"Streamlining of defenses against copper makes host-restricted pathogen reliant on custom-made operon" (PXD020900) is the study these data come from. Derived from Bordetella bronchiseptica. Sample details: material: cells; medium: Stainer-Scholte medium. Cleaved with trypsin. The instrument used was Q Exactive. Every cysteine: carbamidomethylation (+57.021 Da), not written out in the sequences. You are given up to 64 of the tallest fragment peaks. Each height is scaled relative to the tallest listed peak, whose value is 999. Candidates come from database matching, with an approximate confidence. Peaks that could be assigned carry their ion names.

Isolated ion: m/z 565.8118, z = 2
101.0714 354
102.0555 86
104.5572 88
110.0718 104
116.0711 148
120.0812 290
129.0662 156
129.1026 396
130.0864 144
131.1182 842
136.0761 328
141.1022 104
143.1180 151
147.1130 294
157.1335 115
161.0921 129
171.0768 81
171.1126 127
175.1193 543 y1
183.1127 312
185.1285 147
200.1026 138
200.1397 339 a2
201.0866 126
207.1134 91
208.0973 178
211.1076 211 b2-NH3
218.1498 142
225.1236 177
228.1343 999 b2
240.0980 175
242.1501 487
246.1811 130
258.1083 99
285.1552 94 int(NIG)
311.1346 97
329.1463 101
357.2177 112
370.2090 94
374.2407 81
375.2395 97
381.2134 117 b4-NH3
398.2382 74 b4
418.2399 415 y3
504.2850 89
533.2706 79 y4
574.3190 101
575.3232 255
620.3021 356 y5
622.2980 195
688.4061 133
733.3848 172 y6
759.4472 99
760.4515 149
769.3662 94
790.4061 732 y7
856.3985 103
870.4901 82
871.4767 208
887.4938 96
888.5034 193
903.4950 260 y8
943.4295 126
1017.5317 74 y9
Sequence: INIGISDKDR, 99%
PTMs: none; Elemental formula: C47H83N15O17; Calculated mass: 1129.6091 Da; Precursor mass error: -0.1 ppm; Bonds covered: 8 of 9; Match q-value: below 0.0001; Source protein: Ferritin-like protein (L490_2750, A0ABR4RIY4); Neutral mass: 1129.609 Da; Order not shown by the fragments: K8-D9